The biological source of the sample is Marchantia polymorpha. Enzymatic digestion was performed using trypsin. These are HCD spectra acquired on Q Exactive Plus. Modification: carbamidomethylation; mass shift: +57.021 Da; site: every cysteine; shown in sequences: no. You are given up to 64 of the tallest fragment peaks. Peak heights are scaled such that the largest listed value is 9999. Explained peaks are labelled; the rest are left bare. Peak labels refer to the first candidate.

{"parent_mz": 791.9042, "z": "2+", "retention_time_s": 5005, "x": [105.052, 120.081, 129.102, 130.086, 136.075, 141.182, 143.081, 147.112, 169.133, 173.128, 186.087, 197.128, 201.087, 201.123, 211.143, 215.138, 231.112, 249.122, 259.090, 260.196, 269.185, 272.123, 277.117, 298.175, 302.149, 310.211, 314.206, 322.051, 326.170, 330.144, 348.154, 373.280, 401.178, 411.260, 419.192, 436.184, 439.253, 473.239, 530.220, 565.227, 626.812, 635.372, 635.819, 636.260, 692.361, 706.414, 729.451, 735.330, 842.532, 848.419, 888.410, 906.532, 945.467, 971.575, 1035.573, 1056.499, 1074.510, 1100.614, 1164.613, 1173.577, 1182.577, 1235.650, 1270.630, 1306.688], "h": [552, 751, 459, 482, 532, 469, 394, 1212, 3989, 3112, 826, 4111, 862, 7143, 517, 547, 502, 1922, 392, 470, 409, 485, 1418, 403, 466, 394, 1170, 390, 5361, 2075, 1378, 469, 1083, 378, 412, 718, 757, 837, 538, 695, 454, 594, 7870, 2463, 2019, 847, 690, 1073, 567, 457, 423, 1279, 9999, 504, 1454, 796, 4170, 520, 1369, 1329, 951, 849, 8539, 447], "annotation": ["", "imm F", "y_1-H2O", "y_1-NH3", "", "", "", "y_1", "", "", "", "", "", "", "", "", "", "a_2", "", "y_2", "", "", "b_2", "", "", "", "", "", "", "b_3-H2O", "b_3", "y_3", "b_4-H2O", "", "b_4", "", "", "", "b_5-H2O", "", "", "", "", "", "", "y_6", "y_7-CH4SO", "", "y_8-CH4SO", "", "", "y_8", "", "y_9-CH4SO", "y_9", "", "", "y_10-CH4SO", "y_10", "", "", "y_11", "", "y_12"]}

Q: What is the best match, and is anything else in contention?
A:
  EFAAEEISSM(ox)VLIK - 0.99

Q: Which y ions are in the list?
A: y1, y2, y3, y6, y8, y9, y10, y11 and y12.

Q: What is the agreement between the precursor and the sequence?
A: Calculation gives m/z 791.9053, hence an error of -1.4 ppm.

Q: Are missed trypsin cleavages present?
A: It has none.

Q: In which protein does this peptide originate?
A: Uncharacterized protein (AXG93_3384s1240, A0A176WEL9), residues 189 to 202.